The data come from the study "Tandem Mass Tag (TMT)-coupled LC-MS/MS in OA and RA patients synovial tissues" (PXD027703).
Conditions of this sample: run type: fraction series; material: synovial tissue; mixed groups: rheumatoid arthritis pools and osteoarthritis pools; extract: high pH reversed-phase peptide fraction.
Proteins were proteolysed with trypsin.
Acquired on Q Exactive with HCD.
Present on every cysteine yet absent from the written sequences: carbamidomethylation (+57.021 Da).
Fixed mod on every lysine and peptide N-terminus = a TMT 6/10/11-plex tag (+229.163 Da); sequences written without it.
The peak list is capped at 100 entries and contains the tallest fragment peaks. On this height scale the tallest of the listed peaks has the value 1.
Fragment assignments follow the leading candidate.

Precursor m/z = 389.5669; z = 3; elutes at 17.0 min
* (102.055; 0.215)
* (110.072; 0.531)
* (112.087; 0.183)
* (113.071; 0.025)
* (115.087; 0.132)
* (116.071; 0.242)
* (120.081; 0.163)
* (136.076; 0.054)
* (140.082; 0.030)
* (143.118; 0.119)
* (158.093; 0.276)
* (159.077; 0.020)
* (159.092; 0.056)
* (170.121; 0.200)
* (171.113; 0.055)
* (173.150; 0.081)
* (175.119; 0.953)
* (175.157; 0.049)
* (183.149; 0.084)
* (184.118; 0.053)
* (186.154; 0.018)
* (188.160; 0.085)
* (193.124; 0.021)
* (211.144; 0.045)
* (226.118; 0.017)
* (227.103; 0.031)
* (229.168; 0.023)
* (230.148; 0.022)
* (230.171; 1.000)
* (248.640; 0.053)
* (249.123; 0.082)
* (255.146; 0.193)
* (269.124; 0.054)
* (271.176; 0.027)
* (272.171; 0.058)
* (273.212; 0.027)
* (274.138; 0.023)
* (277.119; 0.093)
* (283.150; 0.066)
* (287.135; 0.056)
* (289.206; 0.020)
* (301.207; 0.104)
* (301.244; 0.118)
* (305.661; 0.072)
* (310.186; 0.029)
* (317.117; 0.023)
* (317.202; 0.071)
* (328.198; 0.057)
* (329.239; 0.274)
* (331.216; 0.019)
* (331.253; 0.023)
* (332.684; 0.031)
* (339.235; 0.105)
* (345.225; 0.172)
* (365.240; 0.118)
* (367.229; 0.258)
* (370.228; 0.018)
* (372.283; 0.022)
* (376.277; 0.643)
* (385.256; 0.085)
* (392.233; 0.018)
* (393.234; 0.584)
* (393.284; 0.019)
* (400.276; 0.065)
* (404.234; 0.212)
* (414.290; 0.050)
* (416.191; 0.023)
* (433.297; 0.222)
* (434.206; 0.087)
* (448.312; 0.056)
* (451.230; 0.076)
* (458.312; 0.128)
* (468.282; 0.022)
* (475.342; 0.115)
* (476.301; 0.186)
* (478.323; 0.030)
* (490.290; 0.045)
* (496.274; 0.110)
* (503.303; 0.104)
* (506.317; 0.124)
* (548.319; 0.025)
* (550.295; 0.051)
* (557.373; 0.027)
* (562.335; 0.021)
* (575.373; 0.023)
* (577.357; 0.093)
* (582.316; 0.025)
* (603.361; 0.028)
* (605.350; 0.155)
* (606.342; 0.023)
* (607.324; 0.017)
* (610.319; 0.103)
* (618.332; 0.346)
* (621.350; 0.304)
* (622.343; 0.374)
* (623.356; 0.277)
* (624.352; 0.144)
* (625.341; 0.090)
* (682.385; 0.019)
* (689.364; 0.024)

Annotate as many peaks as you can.
230.17 (whole tag) | 175.12 (y1) | 110.07 (H immonium) | 158.09 (y1-NH3) | 367.23 (b1) | 102.06 (E immonium) | 112.09 (R-NH3 immonium) | 345.23 (y3) | 458.31 (y4) | 496.27 (b2) | 339.24 (a1) | 610.32 (b3) | 305.66 (b3²⁺) | 328.20 (y3-NH3) | 248.64 (b2²⁺) | 184.12 (b1²⁺) | 271.18 (y2-NH3) | 557.37 (y5) | 582.32 (a3) | 468.28 (a2)

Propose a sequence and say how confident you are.
HENVIGIR
Match confidence: 99%